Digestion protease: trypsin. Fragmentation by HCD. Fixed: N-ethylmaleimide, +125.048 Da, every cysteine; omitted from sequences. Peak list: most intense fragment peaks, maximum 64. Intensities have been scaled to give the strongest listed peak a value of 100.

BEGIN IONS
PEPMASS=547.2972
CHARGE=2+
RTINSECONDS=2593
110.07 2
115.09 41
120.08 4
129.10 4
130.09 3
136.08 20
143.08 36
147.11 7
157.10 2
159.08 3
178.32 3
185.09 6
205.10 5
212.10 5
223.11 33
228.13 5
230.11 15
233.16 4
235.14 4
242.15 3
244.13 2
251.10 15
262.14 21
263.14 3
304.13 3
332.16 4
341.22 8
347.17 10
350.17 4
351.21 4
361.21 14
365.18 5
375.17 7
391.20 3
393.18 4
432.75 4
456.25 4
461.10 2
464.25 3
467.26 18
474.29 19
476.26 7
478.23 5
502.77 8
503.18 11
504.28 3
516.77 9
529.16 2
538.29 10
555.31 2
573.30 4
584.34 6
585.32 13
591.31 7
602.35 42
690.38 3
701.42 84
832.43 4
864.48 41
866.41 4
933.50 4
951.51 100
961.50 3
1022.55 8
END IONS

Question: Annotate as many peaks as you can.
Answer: 115.09 is a2; 129.10 is y1-H2O; 130.09 is y1-NH3; 136.08 is immonium Y; 143.08 is b2; 147.11 is y1; 159.08 is AS internal; 212.10 is b3-H2O; 223.11 is SY-CO internal; 228.13 is VQ internal; 230.11 is b3; 235.14 is YV-CO internal; 242.15 is QL internal; 244.13 is y2-H2O; 251.10 is SY internal; 262.14 is y2; 263.14 is YV internal; 332.16 is SYV-H2O internal; 341.22 is VQL internal; 350.17 is SYV internal; 351.21 is y6++; 361.21 is y3; 365.18 is a4; 375.17 is b4-H2O; 391.20 is YVQ internal; 393.18 is b4; 432.75 is y7++; 456.25 is QLVD internal; 467.26 is y8-H2O++; 474.29 is y4; 476.26 is y8++; 478.23 is SYVQ internal; 502.77 is y9-H2O++; 504.28 is YVQL internal; 538.29 is parent-H2O++; 584.34 is y5-H2O; 585.32 is y5-NH3; 602.35 is y5; 701.42 is y6; 864.48 is y7; 933.50 is y8-H2O; 951.51 is y8; 1022.55 is y9

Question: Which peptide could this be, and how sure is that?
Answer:
#1 AASYVQLVDK (near certain)